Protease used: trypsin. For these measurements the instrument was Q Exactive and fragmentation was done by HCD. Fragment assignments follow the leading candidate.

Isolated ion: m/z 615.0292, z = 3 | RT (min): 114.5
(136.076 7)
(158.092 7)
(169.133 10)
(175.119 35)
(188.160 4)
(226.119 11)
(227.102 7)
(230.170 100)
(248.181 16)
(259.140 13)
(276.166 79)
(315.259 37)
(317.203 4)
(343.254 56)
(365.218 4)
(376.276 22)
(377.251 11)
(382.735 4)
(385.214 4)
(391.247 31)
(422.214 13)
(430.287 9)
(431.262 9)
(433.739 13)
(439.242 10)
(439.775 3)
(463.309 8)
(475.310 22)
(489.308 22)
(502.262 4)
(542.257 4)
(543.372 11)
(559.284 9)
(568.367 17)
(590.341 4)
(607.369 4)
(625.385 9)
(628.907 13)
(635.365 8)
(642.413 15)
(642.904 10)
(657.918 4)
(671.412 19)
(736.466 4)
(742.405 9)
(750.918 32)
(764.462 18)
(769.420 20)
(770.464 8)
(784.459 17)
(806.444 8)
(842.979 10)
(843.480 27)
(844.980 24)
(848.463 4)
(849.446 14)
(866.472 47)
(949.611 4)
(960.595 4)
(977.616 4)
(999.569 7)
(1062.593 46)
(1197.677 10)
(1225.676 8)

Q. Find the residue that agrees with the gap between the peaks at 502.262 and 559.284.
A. Gap 57.022: glycine (G), residue mass 57.021.

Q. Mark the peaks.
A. 158.092: y1-NH3+, 175.119: y1+, 226.119: PQ internal, 227.102: PE internal, 230.170: intact tag, 259.140: y2-NH3+, 276.166: y2+, 315.259: a1+, 343.254: b1+, 365.218: PPLG internal, 382.735: b5-NH3++, 385.214: y7++, 391.247: b5++, 431.262: b6-NH3++, 433.739: y8++, 439.242: PQGR internal, 439.775: b6++, 489.308: b7++, 502.262: y4+, 542.257: y5-NH3+, 559.284: y5+, 568.367: b3+, 625.385: b4+, 635.365: PQGRPV internal, 642.904: b10++, 671.412: b11++, 742.405: y14-NH3++, 750.918: y14++, 764.462: b5-NH3+, 769.420: y7+, 784.459: b13++, 848.463: y8-H2O+, 849.446: y8-NH3+, 866.472: y8+, 949.611: a7+, 977.616: b7+, 1062.593: y10+

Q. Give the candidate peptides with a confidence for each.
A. (tmt)-LPQGRPVPPLGPETR 0.99

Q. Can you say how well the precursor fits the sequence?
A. Error -1.1 ppm vs. calculated m/z 615.0299.